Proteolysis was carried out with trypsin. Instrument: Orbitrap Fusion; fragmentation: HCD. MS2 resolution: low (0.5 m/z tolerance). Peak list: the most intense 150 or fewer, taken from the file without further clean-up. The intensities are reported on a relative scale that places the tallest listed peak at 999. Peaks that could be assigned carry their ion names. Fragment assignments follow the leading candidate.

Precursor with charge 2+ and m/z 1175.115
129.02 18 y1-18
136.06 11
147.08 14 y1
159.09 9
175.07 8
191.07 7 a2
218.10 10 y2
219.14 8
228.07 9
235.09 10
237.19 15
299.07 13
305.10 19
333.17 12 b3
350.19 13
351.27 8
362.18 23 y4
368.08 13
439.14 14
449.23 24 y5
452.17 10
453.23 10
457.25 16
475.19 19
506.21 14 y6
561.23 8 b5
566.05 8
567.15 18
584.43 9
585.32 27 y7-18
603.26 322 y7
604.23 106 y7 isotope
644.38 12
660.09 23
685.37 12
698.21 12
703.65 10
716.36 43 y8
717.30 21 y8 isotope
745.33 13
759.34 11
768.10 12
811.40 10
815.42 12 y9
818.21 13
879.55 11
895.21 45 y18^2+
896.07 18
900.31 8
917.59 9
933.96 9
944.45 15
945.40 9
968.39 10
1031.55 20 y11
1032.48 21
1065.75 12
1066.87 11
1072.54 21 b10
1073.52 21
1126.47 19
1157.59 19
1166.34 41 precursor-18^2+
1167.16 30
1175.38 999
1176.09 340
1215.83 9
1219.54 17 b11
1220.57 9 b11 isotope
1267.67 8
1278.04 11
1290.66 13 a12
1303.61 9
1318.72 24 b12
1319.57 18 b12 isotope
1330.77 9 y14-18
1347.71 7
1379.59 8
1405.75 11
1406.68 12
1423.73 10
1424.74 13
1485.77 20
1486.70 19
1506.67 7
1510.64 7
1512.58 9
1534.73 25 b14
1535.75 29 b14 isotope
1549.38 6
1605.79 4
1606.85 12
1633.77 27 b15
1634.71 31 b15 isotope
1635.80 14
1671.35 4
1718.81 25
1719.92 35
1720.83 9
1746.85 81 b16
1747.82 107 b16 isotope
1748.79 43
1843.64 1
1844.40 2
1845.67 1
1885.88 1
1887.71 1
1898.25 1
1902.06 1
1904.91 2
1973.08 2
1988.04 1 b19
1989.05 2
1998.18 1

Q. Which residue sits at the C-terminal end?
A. Residue: lysine (K).

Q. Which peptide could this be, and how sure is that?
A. AFNLDVQRGAFVSEVLPGSGSAK
Match confidence: firm

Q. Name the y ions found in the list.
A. y1, y2, y4, y5, y6, y7, y8, y9, y11 and y18.

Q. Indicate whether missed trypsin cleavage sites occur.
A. 1 found, after R8.

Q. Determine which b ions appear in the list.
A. b3, b5, b10, b11, b12, b14, b15, b16 and b19.